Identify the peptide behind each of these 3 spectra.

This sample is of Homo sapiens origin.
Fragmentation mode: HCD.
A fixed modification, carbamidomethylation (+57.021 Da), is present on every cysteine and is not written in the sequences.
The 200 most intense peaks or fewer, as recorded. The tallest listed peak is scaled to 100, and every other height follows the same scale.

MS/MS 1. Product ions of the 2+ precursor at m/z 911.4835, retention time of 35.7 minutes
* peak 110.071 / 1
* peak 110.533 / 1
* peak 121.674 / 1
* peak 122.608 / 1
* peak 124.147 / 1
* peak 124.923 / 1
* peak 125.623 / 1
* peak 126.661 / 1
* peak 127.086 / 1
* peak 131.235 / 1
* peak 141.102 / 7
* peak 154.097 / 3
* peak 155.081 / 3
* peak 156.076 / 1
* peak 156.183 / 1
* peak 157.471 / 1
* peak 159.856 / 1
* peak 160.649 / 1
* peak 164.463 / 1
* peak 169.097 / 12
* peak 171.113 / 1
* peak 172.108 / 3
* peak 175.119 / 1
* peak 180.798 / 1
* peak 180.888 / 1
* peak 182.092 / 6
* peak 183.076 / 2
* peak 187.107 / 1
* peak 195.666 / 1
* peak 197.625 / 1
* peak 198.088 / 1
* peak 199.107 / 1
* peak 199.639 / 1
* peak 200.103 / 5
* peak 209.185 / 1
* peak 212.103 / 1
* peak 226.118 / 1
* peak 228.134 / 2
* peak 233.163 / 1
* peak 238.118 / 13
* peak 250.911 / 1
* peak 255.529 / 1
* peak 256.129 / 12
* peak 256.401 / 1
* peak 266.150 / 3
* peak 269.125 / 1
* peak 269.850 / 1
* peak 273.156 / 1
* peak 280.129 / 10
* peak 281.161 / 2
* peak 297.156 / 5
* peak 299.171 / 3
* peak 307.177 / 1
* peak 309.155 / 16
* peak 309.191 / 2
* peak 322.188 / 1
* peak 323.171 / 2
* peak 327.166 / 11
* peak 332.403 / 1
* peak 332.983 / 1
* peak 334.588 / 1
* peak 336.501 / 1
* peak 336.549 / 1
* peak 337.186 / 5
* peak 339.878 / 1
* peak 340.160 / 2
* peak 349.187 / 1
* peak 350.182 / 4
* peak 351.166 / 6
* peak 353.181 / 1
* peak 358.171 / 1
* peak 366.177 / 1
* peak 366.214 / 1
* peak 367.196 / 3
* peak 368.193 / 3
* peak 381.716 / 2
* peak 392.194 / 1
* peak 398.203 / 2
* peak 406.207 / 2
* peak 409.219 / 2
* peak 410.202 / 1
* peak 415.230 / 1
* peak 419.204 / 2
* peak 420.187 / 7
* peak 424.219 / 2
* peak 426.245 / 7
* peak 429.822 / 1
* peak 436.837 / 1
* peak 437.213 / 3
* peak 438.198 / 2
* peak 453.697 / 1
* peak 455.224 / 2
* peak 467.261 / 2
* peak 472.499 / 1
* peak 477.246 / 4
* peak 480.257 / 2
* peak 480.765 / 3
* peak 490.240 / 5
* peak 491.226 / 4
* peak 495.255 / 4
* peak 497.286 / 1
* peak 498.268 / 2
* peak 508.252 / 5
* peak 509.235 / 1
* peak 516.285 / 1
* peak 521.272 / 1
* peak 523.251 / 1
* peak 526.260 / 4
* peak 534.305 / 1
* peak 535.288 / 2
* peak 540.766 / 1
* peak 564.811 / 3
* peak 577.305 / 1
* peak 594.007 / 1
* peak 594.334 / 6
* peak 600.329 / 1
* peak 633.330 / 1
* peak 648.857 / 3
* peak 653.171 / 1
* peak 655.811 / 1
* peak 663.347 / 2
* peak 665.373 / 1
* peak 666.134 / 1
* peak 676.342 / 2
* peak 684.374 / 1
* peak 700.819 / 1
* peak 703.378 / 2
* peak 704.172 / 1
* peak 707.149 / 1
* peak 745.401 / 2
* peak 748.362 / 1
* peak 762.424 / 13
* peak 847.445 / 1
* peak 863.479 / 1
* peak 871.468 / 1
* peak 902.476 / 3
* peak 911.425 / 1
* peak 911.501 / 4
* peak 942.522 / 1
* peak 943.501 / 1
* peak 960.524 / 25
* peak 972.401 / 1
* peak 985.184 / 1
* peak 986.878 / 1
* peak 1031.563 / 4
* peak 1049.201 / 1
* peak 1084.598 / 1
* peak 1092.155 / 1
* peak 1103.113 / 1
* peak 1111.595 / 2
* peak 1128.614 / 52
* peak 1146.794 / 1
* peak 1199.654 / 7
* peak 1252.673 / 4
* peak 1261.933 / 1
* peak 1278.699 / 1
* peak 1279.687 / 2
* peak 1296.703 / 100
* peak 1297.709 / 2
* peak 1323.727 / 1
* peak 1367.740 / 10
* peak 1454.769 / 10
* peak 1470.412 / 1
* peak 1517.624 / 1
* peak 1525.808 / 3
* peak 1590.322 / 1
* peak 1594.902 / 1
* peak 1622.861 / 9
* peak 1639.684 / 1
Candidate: QAPASAPAPAPTPAPAPGPR
Probability: 99%
Close rivals: -
Modifications: none; Formula: C81H128N24O24; Precursor error: -0.5 ppm; Residues the ladder does not order: Q1-A2, P17-P19
Annotated peaks: 127.086: internal PG-28, 141.102: internal AP-28, 155.081: internal PG, 169.097: internal AP, 171.113: internal PT-28, 172.108: a2, 175.119: y1, 182.092: b2-18, 183.076: b2-17, 199.107: internal PT, 200.103: b2, 226.118: internal APG, 238.118: internal PAS-18, 256.129: internal PAS, 266.150: internal PAP, 280.129: b3-17, 297.156: b3, 323.171: internal PAPG, 327.166: internal APAS, 337.186: internal APAP, 350.182: b4-18, 351.166: b4-17, 367.196: internal PAPT, 368.193: b4, 409.219: y4-17, 424.219: internal PASAP, 426.245: y4, 437.213: b5-18, 438.198: b5-17, 455.224: b5, 480.257: y5-17, 480.765: y10^2, 495.255: internal PASAPA, 497.286: y5, 498.268: a6, 508.252: b6-18, 509.235: b6-17, 516.285: y11^2, 526.260: b6, 535.288: internal PAPAPT, 564.811: y12^2, 577.305: y6-17, 594.334: y6, 600.329: y13^2, 648.857: y14^2, 665.373: y7, 676.342: b8-18, 684.374: y15^2, 745.401: y8-17, 762.424: y8, 863.479: y9, 902.476: precursor-18^2, 942.522: y10-18, 943.501: y10-17, 960.524: y10, 1031.563: y11, 1111.595: y12-17, 1128.614: y12, 1199.654: y13, 1278.699: y14-18, 1279.687: y14-17, 1296.703: y14, 1297.709: y14 M+1, 1367.740: y15, 1454.769: y16, 1525.808: y17, 1622.861: y18

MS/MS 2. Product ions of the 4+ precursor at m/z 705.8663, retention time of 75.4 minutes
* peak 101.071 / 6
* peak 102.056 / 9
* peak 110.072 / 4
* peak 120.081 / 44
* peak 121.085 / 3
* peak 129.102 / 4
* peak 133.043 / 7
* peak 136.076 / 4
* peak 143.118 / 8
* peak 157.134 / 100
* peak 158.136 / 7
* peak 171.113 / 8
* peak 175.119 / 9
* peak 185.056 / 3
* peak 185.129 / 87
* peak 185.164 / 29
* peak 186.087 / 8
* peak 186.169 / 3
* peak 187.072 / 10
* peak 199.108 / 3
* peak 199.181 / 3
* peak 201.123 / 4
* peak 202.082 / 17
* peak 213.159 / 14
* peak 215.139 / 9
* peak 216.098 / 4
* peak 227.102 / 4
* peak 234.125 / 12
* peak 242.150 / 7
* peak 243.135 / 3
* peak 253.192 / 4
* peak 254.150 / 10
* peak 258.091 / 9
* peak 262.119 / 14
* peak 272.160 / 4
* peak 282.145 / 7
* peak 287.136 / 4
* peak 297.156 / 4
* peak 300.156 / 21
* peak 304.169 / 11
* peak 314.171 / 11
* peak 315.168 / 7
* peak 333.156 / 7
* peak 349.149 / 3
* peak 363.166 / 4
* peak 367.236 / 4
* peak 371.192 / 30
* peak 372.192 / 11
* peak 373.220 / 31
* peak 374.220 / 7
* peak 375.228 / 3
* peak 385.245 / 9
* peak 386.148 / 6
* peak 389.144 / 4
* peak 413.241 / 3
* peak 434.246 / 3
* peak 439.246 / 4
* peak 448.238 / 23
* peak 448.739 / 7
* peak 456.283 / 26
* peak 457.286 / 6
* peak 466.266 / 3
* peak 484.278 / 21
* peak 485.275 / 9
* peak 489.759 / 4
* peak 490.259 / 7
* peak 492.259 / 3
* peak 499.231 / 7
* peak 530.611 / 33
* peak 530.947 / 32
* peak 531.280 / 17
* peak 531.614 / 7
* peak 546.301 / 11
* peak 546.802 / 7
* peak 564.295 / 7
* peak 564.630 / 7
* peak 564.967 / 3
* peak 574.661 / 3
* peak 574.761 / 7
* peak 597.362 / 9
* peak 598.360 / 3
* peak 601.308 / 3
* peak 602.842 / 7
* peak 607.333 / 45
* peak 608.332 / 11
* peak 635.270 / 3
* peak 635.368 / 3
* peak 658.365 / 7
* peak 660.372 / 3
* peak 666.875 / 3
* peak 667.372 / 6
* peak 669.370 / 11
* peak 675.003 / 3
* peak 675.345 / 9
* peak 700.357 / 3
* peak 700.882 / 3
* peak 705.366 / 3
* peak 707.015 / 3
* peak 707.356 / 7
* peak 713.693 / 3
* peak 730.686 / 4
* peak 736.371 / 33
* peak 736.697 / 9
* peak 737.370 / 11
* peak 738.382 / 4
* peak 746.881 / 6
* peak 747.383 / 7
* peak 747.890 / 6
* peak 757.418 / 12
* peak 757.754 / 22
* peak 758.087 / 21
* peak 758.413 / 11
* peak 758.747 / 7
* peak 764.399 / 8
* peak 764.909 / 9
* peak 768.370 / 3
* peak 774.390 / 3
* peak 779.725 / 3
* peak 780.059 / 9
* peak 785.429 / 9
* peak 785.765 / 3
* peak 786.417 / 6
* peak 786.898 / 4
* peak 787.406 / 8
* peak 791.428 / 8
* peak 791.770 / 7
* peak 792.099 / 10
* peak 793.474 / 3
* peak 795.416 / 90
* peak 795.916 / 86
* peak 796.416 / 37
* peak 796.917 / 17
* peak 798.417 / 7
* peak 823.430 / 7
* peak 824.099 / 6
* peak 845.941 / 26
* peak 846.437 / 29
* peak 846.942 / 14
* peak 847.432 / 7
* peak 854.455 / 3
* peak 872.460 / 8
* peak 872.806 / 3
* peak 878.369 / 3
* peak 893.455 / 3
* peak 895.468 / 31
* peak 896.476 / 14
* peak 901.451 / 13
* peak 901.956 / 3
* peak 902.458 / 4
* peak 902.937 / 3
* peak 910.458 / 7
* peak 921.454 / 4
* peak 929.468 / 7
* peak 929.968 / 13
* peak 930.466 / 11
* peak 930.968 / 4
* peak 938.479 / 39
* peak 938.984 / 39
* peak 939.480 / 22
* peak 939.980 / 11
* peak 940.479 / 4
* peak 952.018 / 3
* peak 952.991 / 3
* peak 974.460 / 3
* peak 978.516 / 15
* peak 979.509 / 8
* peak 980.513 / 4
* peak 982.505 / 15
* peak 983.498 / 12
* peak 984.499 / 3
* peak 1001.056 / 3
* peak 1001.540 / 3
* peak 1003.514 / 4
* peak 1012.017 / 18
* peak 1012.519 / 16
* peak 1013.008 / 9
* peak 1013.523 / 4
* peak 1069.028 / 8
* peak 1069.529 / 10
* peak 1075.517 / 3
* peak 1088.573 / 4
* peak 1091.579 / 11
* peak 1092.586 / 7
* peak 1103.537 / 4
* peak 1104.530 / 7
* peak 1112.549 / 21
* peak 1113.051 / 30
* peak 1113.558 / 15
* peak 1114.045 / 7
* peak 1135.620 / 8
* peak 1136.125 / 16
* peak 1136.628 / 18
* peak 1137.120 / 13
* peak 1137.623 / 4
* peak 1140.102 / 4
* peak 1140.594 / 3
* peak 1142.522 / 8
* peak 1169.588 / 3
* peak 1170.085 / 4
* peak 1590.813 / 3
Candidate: ALEGIISNFGQTPCQ[Deamidated]LLKEPHPTRL
Probability: 85%
Close rivals: -
Modifications: deamidation on Q15; Formula: C125H202N34O38S; Precursor error: -9.9 ppm; Residues the ladder does not order: A1-L2, G10-Q11, Q15-L25
Annotated peaks: 110.072: Imm-H, 120.081: Imm-F, 121.085: Imm-F M+1, 133.043: Imm-C(cam), 157.134: a2, 158.136: a2 M+1, 185.129: b2, 201.123: internal IS, 202.082: internal SN, 314.171: b3, 349.149: internal SNF, 371.192: b4, 372.192: b4 M+1, 466.266: b5-18, 484.278: b5, 492.259: internal HPTR, 530.611: y13^3, 530.947: y13^3 M+1, 531.280: y13^3 M+2, 531.614: y13^3 M+3, 564.295: y14^3, 564.630: y14^3 M+1, 564.967: y14^3 M+2, 597.362: b6, 658.365: y11-17^2, 666.875: y11^2, 675.003: y17^3, 746.881: y12^2, 747.383: y12^2 M+1, 747.890: y12^2 M+2, 779.725: y20^3, 780.059: y20^3 M+1, 786.417: y13-18^2, 786.898: y13-17^2, 787.406: y13-17^2 M+1, 795.416: y13^2, 795.916: y13^2 M+1, 796.416: y13^2 M+2, 796.917: y13^2 M+3, 798.417: b8, 845.941: y14^2, 846.437: y14^2 M+1, 846.942: y14^2 M+2, 901.451: y15-17^2, 901.956: y15-17^2 M+1, 902.458: y15-17^2 M+2, 929.468: y16-18^2, 929.968: y16-17^2, 930.466: y16-17^2 M+1, 930.968: y16-17^2 M+2, 938.479: y16^2, 938.984: y16^2 M+1, 939.480: y16^2 M+2, 939.980: y16^2 M+3, 1003.514: y17-17^2, 1012.017: y17^2, 1012.519: y17^2 M+1, 1069.028: y18^2, 1069.529: y18^2 M+1, 1103.537: y19-18^2, 1112.549: y19^2, 1113.051: y19^2 M+1, 1113.558: y19^2 M+2

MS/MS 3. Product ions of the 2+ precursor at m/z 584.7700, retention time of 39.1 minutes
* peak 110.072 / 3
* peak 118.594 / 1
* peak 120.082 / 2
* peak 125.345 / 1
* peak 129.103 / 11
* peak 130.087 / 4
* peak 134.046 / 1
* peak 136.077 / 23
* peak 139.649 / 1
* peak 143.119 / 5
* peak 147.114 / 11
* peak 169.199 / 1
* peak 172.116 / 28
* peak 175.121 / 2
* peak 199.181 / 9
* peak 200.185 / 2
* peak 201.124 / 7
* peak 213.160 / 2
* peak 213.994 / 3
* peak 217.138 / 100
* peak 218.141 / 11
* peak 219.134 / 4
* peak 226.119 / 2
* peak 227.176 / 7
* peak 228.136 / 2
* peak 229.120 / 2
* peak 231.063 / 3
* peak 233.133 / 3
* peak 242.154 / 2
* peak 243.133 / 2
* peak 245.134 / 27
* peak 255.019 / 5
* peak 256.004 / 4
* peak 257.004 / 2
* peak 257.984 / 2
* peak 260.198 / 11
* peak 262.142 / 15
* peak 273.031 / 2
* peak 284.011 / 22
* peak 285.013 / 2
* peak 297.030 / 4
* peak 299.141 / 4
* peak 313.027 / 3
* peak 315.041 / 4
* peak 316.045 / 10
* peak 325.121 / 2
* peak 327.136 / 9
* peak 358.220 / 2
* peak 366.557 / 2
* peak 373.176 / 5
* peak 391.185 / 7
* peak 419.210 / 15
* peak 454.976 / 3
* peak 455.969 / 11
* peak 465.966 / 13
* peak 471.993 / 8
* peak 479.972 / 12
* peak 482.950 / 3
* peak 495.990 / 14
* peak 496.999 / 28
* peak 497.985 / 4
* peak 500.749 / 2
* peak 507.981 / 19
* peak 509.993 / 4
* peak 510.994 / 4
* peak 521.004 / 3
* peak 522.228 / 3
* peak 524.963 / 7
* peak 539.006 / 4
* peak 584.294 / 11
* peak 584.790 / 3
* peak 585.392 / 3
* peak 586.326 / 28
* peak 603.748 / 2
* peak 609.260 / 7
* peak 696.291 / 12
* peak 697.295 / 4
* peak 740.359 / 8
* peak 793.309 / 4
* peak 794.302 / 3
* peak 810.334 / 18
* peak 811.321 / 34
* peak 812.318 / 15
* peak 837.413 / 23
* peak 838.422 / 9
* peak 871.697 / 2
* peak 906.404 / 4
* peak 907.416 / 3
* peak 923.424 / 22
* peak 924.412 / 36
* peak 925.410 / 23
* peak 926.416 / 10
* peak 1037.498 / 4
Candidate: MLLN[Deamidated]SSMEDK
Probability: 99%
Close rivals: -
Modifications: deamidation on N4; Formula: C47H81N11O19S2; Precursor error: +8.8 ppm; Residues the ladder does not order: none
Annotated peaks: 129.103: y1-18, 130.087: y1-17, 147.114: y1, 217.138: a2, 218.141: a2 M+1, 245.134: b2, 262.142: y2, 358.220: b3, 373.176: y3-18, 391.185: y3, 522.228: y4, 609.260: y5, 696.291: y6, 697.295: y6 M+1, 793.309: y7-18, 794.302: y7-17, 811.321: y7, 812.318: y7 M+1, 924.412: y8, 925.410: y8 M+1, 926.416: y8 M+2, 1037.498: y9